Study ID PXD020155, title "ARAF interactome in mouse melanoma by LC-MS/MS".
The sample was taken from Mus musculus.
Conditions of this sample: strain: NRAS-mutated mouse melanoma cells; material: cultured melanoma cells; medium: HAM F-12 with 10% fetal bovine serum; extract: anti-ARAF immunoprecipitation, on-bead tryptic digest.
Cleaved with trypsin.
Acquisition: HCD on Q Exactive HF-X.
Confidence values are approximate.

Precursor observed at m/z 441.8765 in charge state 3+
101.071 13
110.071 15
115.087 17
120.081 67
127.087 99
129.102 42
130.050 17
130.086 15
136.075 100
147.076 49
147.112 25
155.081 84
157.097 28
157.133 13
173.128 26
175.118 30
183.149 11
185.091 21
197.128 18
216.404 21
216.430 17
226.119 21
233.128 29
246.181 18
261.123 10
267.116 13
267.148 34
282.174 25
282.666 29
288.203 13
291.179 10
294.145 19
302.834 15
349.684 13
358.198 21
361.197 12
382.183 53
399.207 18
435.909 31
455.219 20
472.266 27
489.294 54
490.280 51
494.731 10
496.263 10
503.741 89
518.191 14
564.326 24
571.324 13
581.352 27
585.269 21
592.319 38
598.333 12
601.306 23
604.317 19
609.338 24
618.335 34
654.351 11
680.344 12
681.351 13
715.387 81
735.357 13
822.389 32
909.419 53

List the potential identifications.
GPYPSSMDWRK, 99%

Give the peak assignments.
127.087 → a2
129.102 → y1-H2O
130.086 → y1-NH3
136.075 → immonium Y
147.112 → y1
155.081 → b2
294.145 → y4-NH3++
455.219 → y7++
472.266 → y3-NH3
489.294 → y3
494.731 → y8-H2O++
503.741 → y8++
518.191 → int PSSMD
585.269 → y9++
604.317 → y4
735.357 → y5
822.389 → y6
909.419 → y7

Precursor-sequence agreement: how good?
Theoretical m/z 441.8765; mass error -0.1 ppm.

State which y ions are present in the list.
y1, y3, y4, y5, y6, y7, y8 and y9.

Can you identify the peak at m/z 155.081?
m/z: 155.081 | Ion: b2 | Description: the first 2 residues (GP), charge 1+